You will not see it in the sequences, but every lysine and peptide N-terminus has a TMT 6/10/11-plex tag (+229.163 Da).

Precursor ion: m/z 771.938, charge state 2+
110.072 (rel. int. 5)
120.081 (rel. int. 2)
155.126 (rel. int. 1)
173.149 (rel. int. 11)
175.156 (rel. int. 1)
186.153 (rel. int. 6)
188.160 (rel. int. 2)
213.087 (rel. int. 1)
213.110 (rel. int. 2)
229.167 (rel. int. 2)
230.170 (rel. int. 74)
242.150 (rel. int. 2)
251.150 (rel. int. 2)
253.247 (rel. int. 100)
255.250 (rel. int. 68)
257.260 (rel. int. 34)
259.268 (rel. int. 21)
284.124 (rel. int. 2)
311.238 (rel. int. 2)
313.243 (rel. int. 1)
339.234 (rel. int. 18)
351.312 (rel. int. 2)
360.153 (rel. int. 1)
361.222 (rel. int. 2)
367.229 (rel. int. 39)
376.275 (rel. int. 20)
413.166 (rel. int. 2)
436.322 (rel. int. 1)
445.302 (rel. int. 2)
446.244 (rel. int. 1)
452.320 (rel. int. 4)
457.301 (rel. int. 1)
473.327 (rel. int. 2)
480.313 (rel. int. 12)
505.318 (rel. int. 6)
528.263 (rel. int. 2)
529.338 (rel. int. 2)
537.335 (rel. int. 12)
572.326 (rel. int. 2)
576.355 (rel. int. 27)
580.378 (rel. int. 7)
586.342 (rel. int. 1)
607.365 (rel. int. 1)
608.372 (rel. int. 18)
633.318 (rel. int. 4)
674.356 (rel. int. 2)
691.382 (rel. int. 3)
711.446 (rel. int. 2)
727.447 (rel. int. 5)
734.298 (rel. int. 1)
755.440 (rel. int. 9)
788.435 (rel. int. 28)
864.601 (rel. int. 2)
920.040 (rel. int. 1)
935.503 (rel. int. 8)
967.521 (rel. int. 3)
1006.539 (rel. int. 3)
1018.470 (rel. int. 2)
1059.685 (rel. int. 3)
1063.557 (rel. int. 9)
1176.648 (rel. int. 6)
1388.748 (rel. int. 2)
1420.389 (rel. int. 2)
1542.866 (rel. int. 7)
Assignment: HIGAFPDAEK, firm, 99%
Backbone bonds with an ion: 9 of 9 | Protein match: 60S ribosomal protein L4 (KIW84_061902, A0A9D4W4E5) | Protein positions: 177-186 | Neutral mass: 1541.861 Da
Identified fragments: 376.275 is y1; 505.318 is y2; 576.355 is y3; 691.382 is y4; 788.435 is y5; 935.503 is y6; 1006.539 is y7; 1063.557 is y8; 1176.648 is y9; 367.229 is b1; 480.313 is b2; 537.335 is b3; 608.372 is b4; 755.440 is b5; 967.521 is b7; 674.356 is y4-NH3; 339.234 is a1; 452.320 is a2; 580.378 is a4; 727.447 is a5; 1542.866 is parent; 242.150 is internal IGA; 284.124 is internal PDA; 360.153 is internal FPD; 413.166 is internal PDAE; 110.072 is immonium H; 120.081 is immonium F; 230.170 is tag ion

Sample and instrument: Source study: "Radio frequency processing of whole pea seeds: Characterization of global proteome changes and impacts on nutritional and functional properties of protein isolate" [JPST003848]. Sample source (organism): Lathyrus oleraceus subsp. oleraceus. Sample conditions: material: seed protein isolate. Enzyme: trypsin. The experiment used Q Exactive as its mass spectrometer.